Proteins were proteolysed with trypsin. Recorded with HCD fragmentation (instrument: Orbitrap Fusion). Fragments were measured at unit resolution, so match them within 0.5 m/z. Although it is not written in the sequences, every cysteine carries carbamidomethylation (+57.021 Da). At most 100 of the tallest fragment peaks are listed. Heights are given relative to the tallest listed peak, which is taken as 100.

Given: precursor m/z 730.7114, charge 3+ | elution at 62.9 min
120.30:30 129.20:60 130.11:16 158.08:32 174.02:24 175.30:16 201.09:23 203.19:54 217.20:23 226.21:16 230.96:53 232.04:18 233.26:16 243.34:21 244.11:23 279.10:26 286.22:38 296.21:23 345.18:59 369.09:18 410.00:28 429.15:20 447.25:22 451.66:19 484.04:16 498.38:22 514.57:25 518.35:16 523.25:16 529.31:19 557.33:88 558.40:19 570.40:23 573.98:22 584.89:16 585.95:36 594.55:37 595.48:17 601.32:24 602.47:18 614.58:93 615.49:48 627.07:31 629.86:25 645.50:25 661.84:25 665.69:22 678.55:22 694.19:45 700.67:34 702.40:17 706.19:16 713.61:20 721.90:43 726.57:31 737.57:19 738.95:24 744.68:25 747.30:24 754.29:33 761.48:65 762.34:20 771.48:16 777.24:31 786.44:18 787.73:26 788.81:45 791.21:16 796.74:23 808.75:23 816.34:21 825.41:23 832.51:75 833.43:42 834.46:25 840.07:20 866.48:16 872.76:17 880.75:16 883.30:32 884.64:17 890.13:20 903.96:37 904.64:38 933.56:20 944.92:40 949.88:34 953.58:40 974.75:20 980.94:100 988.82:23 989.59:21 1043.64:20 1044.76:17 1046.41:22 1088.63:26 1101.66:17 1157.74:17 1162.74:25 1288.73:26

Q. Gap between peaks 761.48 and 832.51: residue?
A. Gap 71.03: alanine (A), residue mass 71.04.

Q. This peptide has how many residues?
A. Number of residues: 22.

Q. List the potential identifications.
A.
1) MVSEVATGKAEVGVAFGPDVAR [0.99]

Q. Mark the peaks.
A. 175.30 is y1, 345.18 is y3, 557.33 is y5, 614.58 is y6, 761.48 is y7, 832.51 is y8, 787.73 is y16++, 872.76 is y18++, 980.94 is y20++, 447.25 is b4, 788.81 is b16++, 429.15 is b4-H2O, 203.19 is a2, 230.96 is y4++ or b2, 120.30 is Imm-F, 558.40 is y5 isotope, 615.49 is y6 isotope, 762.34 is y7 isotope, 833.43 is y8 isotope

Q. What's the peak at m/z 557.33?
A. It is y5 at m/z 557.33: the last 5 residues (PDVAR), charge 1+.

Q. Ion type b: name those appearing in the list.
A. b4 and b16.

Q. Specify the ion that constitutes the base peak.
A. m/z 980.94 is identified as y20++, representing the last 20 residues (SEVATGKAEVGVAFGPDVAR), charge 2+.

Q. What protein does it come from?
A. Methanol oxidation system protein MoxJ (moxJ, A0AAX3WCM5), residues 205 to 226; number of other genes with the same peptide: 2.